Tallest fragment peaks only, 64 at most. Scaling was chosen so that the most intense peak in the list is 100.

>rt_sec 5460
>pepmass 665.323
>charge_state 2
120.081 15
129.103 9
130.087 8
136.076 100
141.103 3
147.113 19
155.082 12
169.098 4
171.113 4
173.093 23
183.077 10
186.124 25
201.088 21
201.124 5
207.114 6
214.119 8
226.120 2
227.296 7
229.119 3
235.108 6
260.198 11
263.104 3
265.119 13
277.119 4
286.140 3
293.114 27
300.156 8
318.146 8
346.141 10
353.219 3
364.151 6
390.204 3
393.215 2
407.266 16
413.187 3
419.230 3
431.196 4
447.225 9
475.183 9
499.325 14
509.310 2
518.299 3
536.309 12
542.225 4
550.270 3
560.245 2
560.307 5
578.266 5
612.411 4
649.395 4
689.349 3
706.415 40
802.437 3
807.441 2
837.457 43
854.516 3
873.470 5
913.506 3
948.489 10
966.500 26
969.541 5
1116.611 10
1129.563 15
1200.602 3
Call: EAYEMGLEFIK (secure)
Modifications: none; Molecular formula: C61H92N12O19S; Intensity explained: 75%; Bond coverage: 10 of 10; Stretches of unproven order: none
Annotation: {"120.081": "Imm-F", "129.103": "y1-H2O", "130.087": "y1-NH3", "136.076": "Imm-Y", "147.113": "y1", "171.113": "int GL", "173.093": "a2", "183.077": "b2-H2O", "201.088": "b2", "207.114": "int AY-CO", "235.108": "int AY", "260.198": "y2", "265.119": "int YE-CO", "277.119": "int EF", "293.114": "int YE", "300.156": "int GLE", "346.141": "b3-H2O", "364.151": "b3", "390.204": "int LEF", "407.266": "y3", "419.230": "y7++", "431.196": "int EMGL", "447.225": "int GLEF", "475.183": "b4-H2O", "518.299": "y4-H2O", "536.309": "y4", "649.395": "y5", "706.415": "y6", "837.457": "y7", "948.489": "y8-H2O", "966.500": "y8", "1129.563": "y9", "1200.602": "y10"}

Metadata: The analysed material came from Arabidopsis thaliana. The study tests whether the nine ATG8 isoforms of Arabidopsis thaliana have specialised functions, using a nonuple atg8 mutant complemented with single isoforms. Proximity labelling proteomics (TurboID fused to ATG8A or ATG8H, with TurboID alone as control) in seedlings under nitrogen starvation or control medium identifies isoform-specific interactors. Recorded for this sample: strain: Col-0; material: seedlings, 7-day-old; extract: streptavidin pull-down of biotinylated proteins, on-bead trypsin digest. The protease here was trypsin. The spectra come from Orbitrap Exploris 480, and fragmentation was by HCD.